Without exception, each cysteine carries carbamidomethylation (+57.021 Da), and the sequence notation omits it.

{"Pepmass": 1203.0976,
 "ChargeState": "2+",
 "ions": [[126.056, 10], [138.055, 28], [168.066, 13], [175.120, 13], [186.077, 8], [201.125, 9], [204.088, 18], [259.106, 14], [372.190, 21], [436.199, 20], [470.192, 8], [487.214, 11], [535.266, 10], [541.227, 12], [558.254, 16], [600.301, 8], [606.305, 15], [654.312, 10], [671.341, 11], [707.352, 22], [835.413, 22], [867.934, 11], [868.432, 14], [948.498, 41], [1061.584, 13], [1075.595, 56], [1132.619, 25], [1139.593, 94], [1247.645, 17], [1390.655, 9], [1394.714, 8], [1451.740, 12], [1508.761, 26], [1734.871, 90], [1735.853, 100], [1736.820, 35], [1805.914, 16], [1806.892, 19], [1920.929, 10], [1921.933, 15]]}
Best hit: ISGNLDAPEGGFDAILQTAVCTR (99%)
Matched intensity: 50%; Cleavages seen: 18 of 22; Organism: Homo sapiens; Observed mass: 2404.181 Da; Residues the ladder does not order: I1-S2, G3-N4, P8-E9, C21-T22
Ion assignments: 175.120: y1 | 436.199: y3 | 535.266: y4 | 606.305: y5 | 707.352: y6 | 835.413: y7 | 948.498: y8 | 1061.584: y9 | 1132.619: y10 | 1247.645: y11 | 1394.714: y12 | 1451.740: y13 | 1508.761: y14 | 1734.871: y16 | 867.934: y16++ | 1920.929: y18 | 201.125: b2 | 372.190: b4 | 600.301: b6 | 671.341: b7 | 654.312: b7-NH3 | 259.106: int. SGN | 868.432: y16++ 13C | 1921.933: y18 13C

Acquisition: The sample material stems from Homo sapiens. Conditions of this sample: material: integrin adhesion complexes from keratinocytes; time: 72 h culture; extract: DTBP-crosslinked integrin adhesion complex isolation, in-gel trypsin digestion. Proteins were proteolysed with trypsin. The instrument in this experiment was Q Exactive HF.